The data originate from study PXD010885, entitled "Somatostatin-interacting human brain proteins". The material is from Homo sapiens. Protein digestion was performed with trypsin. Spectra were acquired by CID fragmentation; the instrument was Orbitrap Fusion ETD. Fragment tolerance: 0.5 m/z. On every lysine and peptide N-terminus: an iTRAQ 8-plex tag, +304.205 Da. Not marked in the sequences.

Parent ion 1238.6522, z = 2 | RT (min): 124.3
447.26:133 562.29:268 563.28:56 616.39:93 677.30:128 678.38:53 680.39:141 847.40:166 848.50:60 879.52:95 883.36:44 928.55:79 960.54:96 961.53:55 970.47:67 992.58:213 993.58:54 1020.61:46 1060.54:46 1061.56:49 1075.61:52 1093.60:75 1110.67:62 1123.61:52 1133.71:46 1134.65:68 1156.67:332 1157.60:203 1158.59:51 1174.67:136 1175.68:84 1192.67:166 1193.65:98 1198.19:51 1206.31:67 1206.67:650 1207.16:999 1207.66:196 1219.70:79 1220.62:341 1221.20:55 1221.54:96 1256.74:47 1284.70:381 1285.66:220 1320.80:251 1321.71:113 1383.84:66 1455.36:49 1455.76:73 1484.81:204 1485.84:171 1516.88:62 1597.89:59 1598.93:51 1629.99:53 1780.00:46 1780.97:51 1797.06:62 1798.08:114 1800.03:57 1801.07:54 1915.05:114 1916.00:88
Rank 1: IM(+15.99)DQAITVGAPVIGLN(+0.98)DSGGAR - 99%
Modifications: oxidation on M2 and deamidation on N16
Monoisotopic mass: 2475.2946 Da
Error: -1.9 ppm
Explained intensity: 56%
Backbone bonds with an ion: 11 of 21
Protein: Propionyl-CoA carboxylase beta chain, mitochondrial (PCCB, P05166)
Position in protein: 144-165
Taxon: Homo sapiens
Order not fixed by the main ion series: I1-D3, Q4-A5, G9-A10, P11-V12, G14-L15, S18-R22
Assigned peaks: 447.26 -> y5, 562.29 -> y6, 677.30 -> y7, 847.40 -> y9, 960.54 -> y10, 1156.67 -> y12, 1284.70 -> y14, 1383.84 -> y15, 1484.81 -> y16, 1597.89 -> y17, 1797.06 -> y19, 680.39 -> b3, 879.52 -> b5, 992.58 -> b6, 1093.60 -> b7, 1192.67 -> b8, 1320.80 -> b10, 1516.88 -> b12, 1629.99 -> b13, 1800.03 -> b15, 1915.05 -> b16, 1780.00 -> y19-NH3, 1075.61 -> b7-H2O, 1174.67 -> b8-H2O, 563.28 -> y6 13C, 678.38 -> y7 13C, 848.50 -> y9 13C, 961.53 -> y10 13C, 993.58 -> b6 13C, 1157.60 -> y12 13C, 1193.65 -> b8 13C, 1285.66 -> y14 13C, 1321.71 -> b10 13C, 1485.84 -> y16 13C, 1598.93 -> y17 13C, 1780.97 -> y19-NH3 13C, 1801.07 -> b15 13C, 1916.00 -> b16 13C